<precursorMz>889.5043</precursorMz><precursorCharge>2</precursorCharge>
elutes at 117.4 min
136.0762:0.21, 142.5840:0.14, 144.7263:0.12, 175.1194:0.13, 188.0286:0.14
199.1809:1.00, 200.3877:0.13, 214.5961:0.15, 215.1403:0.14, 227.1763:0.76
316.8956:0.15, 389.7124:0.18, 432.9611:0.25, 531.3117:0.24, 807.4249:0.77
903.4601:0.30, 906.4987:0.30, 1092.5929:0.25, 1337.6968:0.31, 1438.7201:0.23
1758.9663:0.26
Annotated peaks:
531.3117: y5
807.4249: y7 +FE
906.4987: y8 +V
1092.5929: y10 +SV
1337.6968: y13 +SSA
1438.7201: y14 +T
227.1763: b2 +LI
199.1809: a2
215.1403: int. LT
Sequence: LILTSSASVVFEGVDIK (0.90)
Modified residues: none
Calculated monoisotopic mass: 1776.9873 Da
Explained intensity: 65%
From protein: Sterol-4-alpha-carboxylate 3-dehydrogenase, decarboxylating (Nsdhl, Q9R1J0)
Residues: 129-145
Residues the ladder does not order: S5-A7, S8-V9, F11-E12, G13-K17

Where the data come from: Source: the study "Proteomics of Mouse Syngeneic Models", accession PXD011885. Organism(s): Mus musculus. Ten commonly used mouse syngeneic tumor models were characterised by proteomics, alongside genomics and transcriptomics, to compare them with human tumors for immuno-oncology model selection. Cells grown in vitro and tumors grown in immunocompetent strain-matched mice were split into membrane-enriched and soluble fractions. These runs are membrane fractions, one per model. The sample was digested using trypsin. Peptides were fragmented with HCD and the spectra were recorded on Q Exactive.